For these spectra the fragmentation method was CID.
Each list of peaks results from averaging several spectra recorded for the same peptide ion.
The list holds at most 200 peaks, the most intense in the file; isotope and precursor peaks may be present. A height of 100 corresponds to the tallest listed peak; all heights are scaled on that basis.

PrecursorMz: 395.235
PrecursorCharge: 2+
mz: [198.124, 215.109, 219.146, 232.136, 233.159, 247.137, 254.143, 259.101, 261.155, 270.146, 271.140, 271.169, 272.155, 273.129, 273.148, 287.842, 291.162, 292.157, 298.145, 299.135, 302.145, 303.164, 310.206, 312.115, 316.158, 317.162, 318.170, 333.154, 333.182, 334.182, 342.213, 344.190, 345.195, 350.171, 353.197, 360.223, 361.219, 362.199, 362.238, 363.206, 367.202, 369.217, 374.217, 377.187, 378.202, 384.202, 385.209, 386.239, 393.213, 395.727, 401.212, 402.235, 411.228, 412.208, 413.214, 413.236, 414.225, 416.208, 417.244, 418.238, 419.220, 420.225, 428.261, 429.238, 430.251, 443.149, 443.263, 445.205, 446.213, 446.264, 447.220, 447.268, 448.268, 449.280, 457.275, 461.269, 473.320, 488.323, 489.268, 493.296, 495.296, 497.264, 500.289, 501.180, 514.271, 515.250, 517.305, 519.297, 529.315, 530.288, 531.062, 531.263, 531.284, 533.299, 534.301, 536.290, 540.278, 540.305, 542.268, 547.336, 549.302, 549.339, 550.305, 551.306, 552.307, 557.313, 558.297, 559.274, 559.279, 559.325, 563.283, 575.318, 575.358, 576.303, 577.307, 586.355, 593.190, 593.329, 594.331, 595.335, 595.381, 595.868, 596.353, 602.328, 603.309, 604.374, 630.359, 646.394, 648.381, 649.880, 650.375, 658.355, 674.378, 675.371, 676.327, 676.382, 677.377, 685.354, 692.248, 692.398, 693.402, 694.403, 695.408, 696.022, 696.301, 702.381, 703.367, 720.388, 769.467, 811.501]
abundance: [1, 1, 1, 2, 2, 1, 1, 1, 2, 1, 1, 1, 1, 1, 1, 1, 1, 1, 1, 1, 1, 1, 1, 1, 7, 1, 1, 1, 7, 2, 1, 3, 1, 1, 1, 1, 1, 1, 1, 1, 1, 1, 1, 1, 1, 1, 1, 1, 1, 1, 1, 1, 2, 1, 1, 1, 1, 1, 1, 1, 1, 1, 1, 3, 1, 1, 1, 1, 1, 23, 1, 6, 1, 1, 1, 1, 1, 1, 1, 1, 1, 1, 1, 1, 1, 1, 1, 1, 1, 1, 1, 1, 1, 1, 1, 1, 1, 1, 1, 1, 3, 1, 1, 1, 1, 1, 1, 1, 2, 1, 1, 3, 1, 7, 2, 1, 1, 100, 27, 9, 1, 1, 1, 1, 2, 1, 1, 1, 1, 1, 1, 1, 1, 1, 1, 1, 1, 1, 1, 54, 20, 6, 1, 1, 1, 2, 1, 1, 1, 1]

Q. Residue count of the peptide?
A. Length: 7 residues.

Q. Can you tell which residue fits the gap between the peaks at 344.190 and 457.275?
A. The gap comes to 113.085. The residue that fits is leucine or isoleucine (L/I), residue mass 113.084.

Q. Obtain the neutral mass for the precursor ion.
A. Evaluating 2 × (m/z − 1.00728) gives 788.455 Da.

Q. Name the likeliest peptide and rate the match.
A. PVFLTGR - 99%

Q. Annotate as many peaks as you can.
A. 593.329 (y5+) | 692.398 (y6+) | 594.331 (y5+ M+1) | 446.264 (y4+) | 693.402 (y6+ M+1) | 595.335 (y5+ M+2) | 333.182 (y3+) | 576.303 (y5-NH3+) | 316.158 (y3-NH3+) | 447.268 (y4+ M+1) | 694.403 (y6+ M+2) | 429.238 (y4-NH3+) | 575.318 (y5-H2O+) | 344.190 (b3+) | 233.159 (int(FL-CO)) | 261.155 (int(FL)) | 334.182 (y3+ M+1) | 577.307 (y5-NH3+ M+1) | 232.136 (y2+) | 675.371 (y6-NH3+) | 317.162 (y3-NH3+ M+1) | 695.408 (y6+ M+3) | 362.199 (int(FLT)) | 215.109 (y2-NH3+) | 219.146 (int(VF-CO)) | 448.268 (y4+ M+2) | 345.195 (b3+ M+1) | 461.269 (int(VFLT)) | 540.305 (b5-H2O+) | 676.382 (y6-NH3+ M+1) | 457.275 (b4+) | 272.155 (int(LTG)) | 254.143 (int(LTG-H2O)) | 318.170 (y3-NH3+ M+2) | 247.137 (int(VF)) | 360.223 (int(VFL)) | 363.206 (int(FLT) M+1) | 419.220 (int(FLTG))

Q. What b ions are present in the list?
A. b3 and b4.